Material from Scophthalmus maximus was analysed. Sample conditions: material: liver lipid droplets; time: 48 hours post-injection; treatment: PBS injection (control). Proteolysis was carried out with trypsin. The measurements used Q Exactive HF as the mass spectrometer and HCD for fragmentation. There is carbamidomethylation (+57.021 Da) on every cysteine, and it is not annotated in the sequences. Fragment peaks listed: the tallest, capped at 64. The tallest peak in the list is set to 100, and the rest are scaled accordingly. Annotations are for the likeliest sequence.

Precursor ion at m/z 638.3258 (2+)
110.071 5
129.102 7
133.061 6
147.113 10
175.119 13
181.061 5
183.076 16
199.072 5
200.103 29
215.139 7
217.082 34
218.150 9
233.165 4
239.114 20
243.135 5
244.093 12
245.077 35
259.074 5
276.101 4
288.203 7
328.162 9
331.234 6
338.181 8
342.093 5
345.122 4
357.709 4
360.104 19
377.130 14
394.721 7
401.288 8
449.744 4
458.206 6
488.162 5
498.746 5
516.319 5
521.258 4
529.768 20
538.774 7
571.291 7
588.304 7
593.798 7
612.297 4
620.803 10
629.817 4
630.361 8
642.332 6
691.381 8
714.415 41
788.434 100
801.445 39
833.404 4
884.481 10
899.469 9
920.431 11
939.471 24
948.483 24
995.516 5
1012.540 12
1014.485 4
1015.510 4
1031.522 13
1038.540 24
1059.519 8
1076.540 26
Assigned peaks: 714.415 y6 | 801.445 y7 | 200.103 b2 | 1076.540 y9 | 948.483 y8 | 529.768 y9-H2O²⁺ | 183.076 b2-NH3 | 175.119 y1 | 1012.540 y9-CH4SO | 884.481 y8-CH4SO | 328.162 b3 | 1059.519 y9-NH3 | 401.288 y3 | 288.203 y2 | 593.798 y10-H2O²⁺ | 538.774 y9²⁺ | 516.319 y4 | 357.709 y6²⁺
First choice: AQQM(ox)SPTDILR [90%]
Modified residues: oxidation on M4 | Molecular formula: C52H90N16O19S | Calculated mass: 1274.6289 Da | Precursor error: +6.4 ppm | Explained intensity: 36% | Cleavages seen: 8 of 10 | Precursor neutral mass: 1274.637 Da | Stretches of unproven order: A1-Q2, P6-T7